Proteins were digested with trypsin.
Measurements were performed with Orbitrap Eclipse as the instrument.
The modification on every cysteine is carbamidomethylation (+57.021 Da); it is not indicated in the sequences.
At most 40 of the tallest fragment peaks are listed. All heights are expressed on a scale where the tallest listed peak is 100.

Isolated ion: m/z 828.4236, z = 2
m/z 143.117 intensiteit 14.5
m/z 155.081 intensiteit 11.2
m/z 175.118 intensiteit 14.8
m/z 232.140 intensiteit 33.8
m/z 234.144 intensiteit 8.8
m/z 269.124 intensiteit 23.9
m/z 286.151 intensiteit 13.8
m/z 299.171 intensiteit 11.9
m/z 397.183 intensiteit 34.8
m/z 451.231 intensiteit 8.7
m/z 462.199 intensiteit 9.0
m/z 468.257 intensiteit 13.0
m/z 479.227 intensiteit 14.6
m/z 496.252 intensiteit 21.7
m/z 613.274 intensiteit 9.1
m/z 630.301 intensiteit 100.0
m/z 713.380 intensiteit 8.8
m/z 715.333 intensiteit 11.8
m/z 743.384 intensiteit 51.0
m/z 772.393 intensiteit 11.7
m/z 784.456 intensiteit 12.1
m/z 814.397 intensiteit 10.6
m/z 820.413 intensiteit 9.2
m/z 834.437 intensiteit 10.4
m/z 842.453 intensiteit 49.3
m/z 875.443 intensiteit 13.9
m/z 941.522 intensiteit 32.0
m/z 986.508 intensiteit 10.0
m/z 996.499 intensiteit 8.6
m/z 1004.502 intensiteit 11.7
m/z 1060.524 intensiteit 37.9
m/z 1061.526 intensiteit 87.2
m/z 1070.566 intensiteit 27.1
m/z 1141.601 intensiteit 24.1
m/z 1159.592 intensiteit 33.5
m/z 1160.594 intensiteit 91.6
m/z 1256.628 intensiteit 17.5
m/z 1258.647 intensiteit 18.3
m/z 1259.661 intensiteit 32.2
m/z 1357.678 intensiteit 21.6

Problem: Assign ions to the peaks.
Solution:
* 175.118 = y1
* 232.140 = y2
* 630.301 = y5
* 743.384 = y6
* 842.453 = y7
* 941.522 = y8
* 1070.566 = y9
* 1141.601 = y10
* 1256.628 = y11
* 1357.678 = y12
* 299.171 = b3
* 715.333 = b7
* 814.397 = b8
* 613.274 = y5-NH3
* 143.117 = a2

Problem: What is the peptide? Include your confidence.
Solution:
#1 AVQTDAEVVLPWDGR | 99%